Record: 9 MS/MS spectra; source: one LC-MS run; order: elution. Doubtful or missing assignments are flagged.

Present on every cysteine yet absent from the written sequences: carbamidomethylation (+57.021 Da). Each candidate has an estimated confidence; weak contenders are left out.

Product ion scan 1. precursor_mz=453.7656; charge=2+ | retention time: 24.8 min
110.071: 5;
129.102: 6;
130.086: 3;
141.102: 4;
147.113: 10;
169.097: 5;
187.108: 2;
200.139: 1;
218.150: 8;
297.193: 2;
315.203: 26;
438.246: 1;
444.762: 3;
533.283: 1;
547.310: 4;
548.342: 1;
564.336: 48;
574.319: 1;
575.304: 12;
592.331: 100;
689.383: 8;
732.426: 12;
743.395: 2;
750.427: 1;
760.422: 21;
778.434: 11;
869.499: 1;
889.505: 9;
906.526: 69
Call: RLANHPAK [0.99]
Fragment ions: b5 = 592.331, precursor = 906.526, a5 = 564.336, y3 = 315.203, b7 = 760.422, a7 = 732.426, b5-NH3 = 575.304, y1 = 147.113, y2 = 218.150, b6 = 689.383, y1-H2O = 129.102, PA internal = 169.097, imm. H = 110.071, PA-CO internal = 141.102, y1-NH3 = 130.086, precursor-H2O^2+ = 444.762, b7-NH3 = 743.395, y3-H2O = 297.193, y2-H2O = 200.139, y7 = 750.427, b4-NH3 = 438.246, b5-H2O = 574.319

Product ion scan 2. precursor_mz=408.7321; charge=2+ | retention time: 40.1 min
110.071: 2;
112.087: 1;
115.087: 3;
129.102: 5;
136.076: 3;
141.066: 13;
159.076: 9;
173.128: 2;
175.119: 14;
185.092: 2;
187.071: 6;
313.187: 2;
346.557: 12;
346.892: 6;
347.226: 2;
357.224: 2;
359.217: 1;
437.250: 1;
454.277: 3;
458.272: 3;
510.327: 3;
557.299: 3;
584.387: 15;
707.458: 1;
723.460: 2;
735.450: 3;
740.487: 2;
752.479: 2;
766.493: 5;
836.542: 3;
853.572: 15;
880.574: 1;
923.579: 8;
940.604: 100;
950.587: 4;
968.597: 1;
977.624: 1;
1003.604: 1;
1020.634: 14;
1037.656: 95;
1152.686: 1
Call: TGTVSVPR [0.40]
Fragment ions: y1 = 175.119, b2-H2O = 141.066, b2 = 159.076, y4 = 458.272, imm. R-NH3 = 112.087

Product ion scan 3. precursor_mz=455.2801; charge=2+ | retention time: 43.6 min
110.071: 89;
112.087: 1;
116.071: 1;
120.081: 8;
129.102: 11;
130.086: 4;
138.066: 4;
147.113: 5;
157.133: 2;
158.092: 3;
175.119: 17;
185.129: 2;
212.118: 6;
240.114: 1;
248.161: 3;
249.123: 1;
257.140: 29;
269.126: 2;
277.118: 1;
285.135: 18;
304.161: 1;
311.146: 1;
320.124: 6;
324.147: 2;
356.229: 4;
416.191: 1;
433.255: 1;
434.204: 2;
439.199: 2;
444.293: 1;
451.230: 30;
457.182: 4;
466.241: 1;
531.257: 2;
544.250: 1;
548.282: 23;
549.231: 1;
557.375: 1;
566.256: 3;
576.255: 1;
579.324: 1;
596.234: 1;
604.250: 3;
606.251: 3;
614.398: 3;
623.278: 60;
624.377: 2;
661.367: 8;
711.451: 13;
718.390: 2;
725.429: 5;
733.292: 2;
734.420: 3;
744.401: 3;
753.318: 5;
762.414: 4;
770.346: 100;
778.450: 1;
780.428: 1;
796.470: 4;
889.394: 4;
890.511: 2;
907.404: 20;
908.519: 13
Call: IATGVAHIK [0.60]
Fragment ions: imm. H = 110.071, y1-H2O = 129.102, y7 = 725.429, y1 = 147.113, y1-NH3 = 130.086, y8 = 796.470, a2 = 157.133, b2 = 185.129, y6 = 624.377, y8-H2O = 778.450

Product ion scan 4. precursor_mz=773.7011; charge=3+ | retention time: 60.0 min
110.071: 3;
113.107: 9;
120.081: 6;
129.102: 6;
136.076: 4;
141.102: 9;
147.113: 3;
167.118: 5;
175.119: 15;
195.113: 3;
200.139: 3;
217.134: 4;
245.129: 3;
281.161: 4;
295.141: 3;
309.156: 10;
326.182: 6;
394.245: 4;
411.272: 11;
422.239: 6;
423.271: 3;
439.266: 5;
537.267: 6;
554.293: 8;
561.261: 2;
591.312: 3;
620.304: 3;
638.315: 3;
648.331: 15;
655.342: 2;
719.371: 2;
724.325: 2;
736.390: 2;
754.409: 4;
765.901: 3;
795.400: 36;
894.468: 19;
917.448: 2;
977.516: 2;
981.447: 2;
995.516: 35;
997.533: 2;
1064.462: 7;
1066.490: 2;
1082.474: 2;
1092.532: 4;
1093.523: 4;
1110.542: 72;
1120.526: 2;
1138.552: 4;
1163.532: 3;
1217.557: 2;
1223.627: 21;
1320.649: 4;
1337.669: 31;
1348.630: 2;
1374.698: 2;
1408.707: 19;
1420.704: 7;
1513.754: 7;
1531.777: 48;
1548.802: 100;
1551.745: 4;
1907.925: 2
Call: DEAVAHGDTVSVPFVAYDQNGK [0.75]
Fragment ions: b11-H2O = 1064.462, y1-H2O = 129.102, imm. F = 120.081, y21-H2O^2+ = 1093.523, y10 = 1138.552, imm. Y = 136.076, y1 = 147.113, b12-H2O = 1163.532, imm. H = 110.071, y6 = 724.325, y17^2+ = 917.448, b11 = 1082.474, y5 = 561.261

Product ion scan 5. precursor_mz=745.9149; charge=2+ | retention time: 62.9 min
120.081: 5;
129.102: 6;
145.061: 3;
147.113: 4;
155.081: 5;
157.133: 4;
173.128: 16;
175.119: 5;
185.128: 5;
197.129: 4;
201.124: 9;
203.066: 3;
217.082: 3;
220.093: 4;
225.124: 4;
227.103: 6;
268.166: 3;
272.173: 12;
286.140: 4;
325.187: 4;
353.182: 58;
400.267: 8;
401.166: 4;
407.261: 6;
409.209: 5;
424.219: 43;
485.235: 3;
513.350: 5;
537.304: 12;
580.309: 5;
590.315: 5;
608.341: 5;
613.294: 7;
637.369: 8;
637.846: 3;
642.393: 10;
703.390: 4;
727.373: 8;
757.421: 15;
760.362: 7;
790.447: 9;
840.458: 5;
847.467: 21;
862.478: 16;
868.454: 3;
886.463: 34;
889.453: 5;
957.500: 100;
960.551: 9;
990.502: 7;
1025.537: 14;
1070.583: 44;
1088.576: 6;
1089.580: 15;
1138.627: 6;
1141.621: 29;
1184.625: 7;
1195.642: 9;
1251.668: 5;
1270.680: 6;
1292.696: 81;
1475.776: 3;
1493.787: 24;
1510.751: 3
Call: SLVIHSPQPELSLA [0.65]
Fragment ions: a2 = 173.128, b8 = 862.478, b2 = 201.124, b6 = 637.369, b11-NH3 = 1184.625, b10 = 1088.576, b12-H2O = 1270.680, y2-H2O = 185.128

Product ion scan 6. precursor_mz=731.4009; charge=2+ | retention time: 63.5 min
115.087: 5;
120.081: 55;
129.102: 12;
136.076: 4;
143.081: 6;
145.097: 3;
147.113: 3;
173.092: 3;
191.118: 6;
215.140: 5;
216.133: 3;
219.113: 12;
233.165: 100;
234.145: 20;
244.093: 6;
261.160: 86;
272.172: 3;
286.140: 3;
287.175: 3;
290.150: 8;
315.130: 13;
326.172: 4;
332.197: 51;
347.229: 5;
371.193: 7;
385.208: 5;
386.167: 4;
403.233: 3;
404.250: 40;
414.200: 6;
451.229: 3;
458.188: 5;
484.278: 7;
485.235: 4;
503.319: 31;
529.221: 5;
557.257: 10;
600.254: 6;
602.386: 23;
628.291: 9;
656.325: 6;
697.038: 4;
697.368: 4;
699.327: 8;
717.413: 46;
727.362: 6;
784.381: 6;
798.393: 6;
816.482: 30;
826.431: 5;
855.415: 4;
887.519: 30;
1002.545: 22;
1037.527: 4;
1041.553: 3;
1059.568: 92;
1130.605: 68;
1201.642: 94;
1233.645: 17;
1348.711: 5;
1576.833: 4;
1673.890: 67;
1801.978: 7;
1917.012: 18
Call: LFAAGDAVDVVGISK [0.99]
Fragment ions: a2 = 233.165, y13 = 1201.642, y11 = 1059.568, b2 = 261.160, y12 = 1130.605, imm. F = 120.081, b3 = 332.197, y7 = 717.413, y4 = 404.250, y5 = 503.319, y9 = 887.519, y8 = 816.482, y6 = 602.386, y10 = 1002.545, y2 = 234.145, AAGD internal = 315.130, y1-H2O = 129.102, FA internal = 219.113, FAA internal = 290.150, DVVG internal = 371.193, AA internal = 143.081, FA-CO internal = 191.118, AGD internal = 244.093, AVDV internal = 385.208, AA-CO internal = 115.087, y3 = 347.229, y14 = 1348.711, y2-H2O = 216.133, DAV internal = 286.140, y1 = 147.113, y11-H2O = 1041.553, b4 = 403.233

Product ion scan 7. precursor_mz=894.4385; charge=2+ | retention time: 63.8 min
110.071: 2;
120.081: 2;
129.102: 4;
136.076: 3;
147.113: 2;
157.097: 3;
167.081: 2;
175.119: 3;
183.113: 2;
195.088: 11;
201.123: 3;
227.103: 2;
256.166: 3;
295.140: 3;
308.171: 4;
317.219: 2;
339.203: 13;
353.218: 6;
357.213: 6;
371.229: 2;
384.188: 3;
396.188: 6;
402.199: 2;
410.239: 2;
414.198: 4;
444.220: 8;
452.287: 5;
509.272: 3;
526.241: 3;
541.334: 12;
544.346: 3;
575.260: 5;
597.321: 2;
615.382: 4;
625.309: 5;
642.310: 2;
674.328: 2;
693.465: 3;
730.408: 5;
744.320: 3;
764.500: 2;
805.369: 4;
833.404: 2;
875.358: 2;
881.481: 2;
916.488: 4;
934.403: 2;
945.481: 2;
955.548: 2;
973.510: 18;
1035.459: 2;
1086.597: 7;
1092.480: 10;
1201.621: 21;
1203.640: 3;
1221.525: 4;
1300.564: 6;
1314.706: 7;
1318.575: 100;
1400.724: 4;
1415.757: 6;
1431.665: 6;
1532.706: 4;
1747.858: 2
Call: GVVTLPEGTEMVMPGDR [0.99]
Fragment ions: y12 = 1318.575, b4-H2O = 339.203, y10 = 1092.480, y4 = 444.220, y12-H2O = 1300.564, y13 = 1431.665, b4 = 357.213, y5 = 575.260, b5-H2O = 452.287, y14 = 1532.706, y7 = 805.369, y11 = 1221.525, a2 = 129.102, y1 = 175.119, b2 = 157.097, b3 = 256.166, VT internal = 201.123, y6 = 674.328, y8 = 934.403, VT-H2O internal = 183.113, PE internal = 227.103, y9 = 1035.459

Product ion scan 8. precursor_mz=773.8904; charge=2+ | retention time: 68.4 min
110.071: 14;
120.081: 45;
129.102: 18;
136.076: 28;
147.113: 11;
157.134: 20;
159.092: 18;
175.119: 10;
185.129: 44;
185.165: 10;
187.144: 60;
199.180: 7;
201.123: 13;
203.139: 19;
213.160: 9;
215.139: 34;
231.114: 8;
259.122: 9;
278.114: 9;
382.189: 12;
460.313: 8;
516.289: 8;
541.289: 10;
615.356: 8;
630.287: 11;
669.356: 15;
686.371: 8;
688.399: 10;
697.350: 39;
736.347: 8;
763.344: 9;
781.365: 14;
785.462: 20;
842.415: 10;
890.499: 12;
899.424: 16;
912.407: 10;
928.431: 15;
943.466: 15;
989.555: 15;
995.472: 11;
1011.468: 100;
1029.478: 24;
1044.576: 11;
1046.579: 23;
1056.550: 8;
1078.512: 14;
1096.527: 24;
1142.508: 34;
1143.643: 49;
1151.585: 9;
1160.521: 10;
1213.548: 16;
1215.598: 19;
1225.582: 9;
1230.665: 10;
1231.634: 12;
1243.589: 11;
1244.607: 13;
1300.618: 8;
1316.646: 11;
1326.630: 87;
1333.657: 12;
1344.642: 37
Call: none found

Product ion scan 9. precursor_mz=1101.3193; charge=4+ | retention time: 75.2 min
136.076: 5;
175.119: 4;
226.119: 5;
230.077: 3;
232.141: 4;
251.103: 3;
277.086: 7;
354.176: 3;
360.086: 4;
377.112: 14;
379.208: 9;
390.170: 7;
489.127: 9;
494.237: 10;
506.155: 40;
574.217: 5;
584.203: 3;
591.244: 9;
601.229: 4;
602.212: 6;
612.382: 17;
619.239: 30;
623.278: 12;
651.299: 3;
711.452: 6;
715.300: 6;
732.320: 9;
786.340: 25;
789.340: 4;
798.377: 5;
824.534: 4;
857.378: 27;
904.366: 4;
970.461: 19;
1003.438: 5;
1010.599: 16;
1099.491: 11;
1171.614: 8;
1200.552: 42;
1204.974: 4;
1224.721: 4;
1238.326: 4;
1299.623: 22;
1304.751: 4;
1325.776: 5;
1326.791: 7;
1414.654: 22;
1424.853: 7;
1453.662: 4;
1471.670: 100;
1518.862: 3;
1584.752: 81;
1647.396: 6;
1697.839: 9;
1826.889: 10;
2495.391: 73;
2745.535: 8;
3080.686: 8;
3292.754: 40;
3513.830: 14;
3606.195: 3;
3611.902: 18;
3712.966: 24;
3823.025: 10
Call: DYGPQQTVGYPDTAYHLPVITCLSGDKVTTLGELVPLLNR via the M+1 peak [0.90]
Fragment ions: y23 = 2495.391, y30 = 3292.754, y34 = 3712.966, y33 = 3611.902, y5 = 612.382, y9 = 1010.599, y35-H2O = 3823.025, y32^3+ = 1171.614, y28 = 3080.686, y25 = 2745.535, y13 = 1424.853, y12 isotope = 1326.791, y6 = 711.452, y12 = 1325.776, imm. Y = 136.076, y34^3+ = 1238.326, y1 = 175.119, y11 = 1224.721, y24^2+ = 1304.751, y7 = 824.534, PQQ internal = 354.176, a2 = 251.103

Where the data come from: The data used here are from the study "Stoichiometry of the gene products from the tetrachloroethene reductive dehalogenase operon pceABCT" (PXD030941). Enzyme: trypsin. Instrument of acquisition: Orbitrap Exploris 480.